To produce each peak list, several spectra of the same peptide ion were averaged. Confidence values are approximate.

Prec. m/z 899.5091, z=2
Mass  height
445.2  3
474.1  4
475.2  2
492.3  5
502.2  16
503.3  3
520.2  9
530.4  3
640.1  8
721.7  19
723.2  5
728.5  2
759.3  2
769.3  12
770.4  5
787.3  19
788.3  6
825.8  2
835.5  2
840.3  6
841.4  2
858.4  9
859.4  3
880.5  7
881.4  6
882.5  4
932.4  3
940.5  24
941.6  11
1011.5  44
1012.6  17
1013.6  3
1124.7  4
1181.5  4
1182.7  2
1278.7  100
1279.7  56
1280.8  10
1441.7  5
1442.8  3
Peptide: LGSVYPGIAPDVVEILR
ID confidence: very high
Modified residues: none
Chemical formula: C83H136N20O24
Theoretical neutral mass: 1797.0036 Da
Share of listed intensity explained: 88%
Cleavages seen: 8 of 16
Source protein: Putative uric acid sigma-54-dependent transcriptional regulator UacR (uacR, Q46802)
Protein positions: 466-482
Residues whose order the peaks leave open: L1-V4, P10-D11, E14-R17
Ions assigned: [(530.4, "y4"), (728.5, "y6"), (940.5, "y8"), (1011.5, "y9"), (1124.7, "y10"), (1181.5, "y11"), (1278.7, "y12"), (640.1, "y12²⁺"), (1441.7, "y13"), (721.7, "y13²⁺"), (520.2, "b5"), (787.3, "b8"), (858.4, "b9"), (502.2, "b5-H2O"), (769.3, "b8-H2O"), (840.3, "b9-H2O"), (492.3, "a5"), (759.3, "a8"), (503.3, "b5-H2O iso1"), (770.4, "b8-H2O iso1"), (788.3, "b8 iso1"), (859.4, "b9 iso1"), (941.6, "y8 iso1"), (1012.6, "y9 iso1"), (1182.7, "y11 iso1"), (1279.7, "y12 iso1"), (1442.8, "y13 iso1")]

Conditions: organism=Escherichia coli. MS/MS fragmentation: CID. Fragment m/z values are accurate only to about 0.5.